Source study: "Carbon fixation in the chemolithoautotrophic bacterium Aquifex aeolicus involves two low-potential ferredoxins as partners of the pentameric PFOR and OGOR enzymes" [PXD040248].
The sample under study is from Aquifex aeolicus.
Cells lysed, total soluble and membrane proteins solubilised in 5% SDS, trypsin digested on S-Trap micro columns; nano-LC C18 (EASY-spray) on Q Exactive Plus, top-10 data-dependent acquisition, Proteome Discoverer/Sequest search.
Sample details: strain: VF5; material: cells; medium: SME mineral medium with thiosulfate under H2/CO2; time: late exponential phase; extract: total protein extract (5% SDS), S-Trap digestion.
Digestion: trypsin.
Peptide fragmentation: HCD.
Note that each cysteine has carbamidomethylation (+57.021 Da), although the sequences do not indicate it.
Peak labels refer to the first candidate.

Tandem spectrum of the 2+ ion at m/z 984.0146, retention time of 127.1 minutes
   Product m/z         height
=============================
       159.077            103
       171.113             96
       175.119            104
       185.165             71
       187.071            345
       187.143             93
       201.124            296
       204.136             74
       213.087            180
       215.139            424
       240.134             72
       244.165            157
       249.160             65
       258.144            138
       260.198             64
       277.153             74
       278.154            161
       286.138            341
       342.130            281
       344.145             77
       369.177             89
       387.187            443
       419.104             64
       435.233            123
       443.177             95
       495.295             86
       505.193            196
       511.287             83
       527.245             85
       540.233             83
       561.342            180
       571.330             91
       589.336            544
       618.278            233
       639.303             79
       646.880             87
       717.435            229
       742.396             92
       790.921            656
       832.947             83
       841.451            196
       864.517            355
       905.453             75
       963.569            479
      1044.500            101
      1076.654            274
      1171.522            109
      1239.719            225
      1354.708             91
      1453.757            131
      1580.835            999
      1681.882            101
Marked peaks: {"278.154": "y2 +MK", "589.336": "y5 +PTL", "717.435": "y6 +K", "963.569": "y8 +VF", "1076.654": "y9 +I", "1239.719": "y10 +Y", "742.396": "y12(2+) +DE", "1580.835": "y13 +P", "790.921": "y13(2+)", "1681.882": "y14 +T", "841.451": "y14(2+)", "187.071": "b2 +GE", "286.138": "b3 +V", "387.187": "b4 +T", "571.330": "y5-18", "369.177": "b4-18", "159.077": "a2", "258.144": "a3", "187.143": "int TL-28", "201.124": "int VT", "213.087": "int PD", "215.139": "int TL", "249.160": "int YI-28", "277.153": "int YI", "342.130": "int PDE", "443.177": "int TPDE", "505.193": "int PDEY", "618.278": "int PDEYI"}
Sequence: GEVTPDEYIVFKPTLMK - 0.99
Modifications: none
Chemical formula: C91H143N19O27S
Precursor mass error: +1.3 ppm
Explained intensity: 75%
Bond coverage: 10 of 16
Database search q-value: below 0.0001
Protein: Phosphoenolpyruvate synthase (ppsA, O67899)
Location: 236-252
Taxon: Aquifex aeolicus
Order taken from the database: G1-E2, D6-E7, V10-F11, P13-L15, M16-K17